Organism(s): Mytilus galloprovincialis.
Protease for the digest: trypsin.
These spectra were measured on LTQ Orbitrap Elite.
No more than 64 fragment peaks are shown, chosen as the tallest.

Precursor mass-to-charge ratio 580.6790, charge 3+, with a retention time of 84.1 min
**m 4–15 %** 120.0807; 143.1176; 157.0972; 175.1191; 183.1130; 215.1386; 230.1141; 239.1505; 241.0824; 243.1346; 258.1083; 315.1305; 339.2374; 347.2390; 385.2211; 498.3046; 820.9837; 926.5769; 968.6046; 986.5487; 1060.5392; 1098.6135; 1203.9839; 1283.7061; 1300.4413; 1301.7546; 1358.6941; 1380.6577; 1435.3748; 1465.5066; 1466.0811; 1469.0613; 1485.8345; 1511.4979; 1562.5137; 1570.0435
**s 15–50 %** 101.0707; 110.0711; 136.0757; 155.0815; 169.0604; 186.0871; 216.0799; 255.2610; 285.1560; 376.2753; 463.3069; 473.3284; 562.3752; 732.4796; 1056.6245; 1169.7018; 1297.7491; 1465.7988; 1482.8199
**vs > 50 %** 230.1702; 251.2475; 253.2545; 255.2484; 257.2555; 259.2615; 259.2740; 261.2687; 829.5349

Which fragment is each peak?
376.2753 (y1), 463.3069 (y2), 562.3752 (y3), 732.4796 (y5), 829.5349 (y6), 820.9837 (y13^2), 157.0972 (b2), 285.1560 (b3), 968.6046 (y7-NH3), 101.0707 (Imm-Q), 230.1702 (tag ion)

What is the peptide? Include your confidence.
1) VGQEIEVRPGIVSK[TMT6plex]	near certain

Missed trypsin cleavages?
None.

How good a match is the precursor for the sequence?
The m/z should be 580.6788 in theory, so the error is +0.4 ppm.

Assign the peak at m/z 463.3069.
It is y2 at m/z 463.3069: the last 2 residues (SK), charge 1+.

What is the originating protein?
protein-synthesizing GTPase (MGAL_10B062823, A0A8B6F9L7), residues 304 to 317.